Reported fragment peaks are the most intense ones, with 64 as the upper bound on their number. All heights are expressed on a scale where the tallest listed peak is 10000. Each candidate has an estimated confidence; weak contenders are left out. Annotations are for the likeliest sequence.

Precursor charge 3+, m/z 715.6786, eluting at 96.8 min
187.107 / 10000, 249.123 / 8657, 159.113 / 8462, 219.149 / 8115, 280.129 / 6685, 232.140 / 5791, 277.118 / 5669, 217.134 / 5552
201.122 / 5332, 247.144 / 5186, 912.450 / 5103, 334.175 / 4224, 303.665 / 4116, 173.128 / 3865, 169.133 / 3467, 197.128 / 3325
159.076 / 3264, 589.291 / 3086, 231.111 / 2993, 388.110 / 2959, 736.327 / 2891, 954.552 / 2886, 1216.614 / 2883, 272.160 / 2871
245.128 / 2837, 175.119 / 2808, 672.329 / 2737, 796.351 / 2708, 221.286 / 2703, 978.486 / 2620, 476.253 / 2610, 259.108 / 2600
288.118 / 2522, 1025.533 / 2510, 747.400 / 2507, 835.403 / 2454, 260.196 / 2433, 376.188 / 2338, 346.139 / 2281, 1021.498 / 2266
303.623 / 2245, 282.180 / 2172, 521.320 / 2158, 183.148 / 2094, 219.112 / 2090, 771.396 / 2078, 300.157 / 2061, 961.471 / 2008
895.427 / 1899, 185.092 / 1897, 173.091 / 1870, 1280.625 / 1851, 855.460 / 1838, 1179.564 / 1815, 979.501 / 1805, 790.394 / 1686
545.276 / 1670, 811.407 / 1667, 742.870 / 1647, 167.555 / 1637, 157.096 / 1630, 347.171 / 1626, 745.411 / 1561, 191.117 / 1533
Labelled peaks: y1+ 175.119, y2+ 232.140, y3+ 347.171, y5+ 589.291, y6+ 736.327, y7+ 835.403, y8+ 1021.498, y10+ 1179.564, y11+ 1280.625, b2+ 277.118, y6-CH4SO+ 672.329, y7-CH4SO+ 771.396, y11-CH4SO+ 1216.614, b2-H2O+ 259.108, b3-H2O+ 346.139, a2+ 249.123
Possible sequences:
1) EFSPFGSITSAK[Carboxymethyl]VM[Oxidation]LEDGR (75%)
Measured neutral mass: 2144.014 Da

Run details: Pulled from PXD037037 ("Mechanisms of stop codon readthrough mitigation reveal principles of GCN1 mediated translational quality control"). Species listed for the study: Caenorhabditis elegans and Homo sapiens. The digest was prepared with trypsin. Recorded with HCD fragmentation (instrument: Q Exactive HF).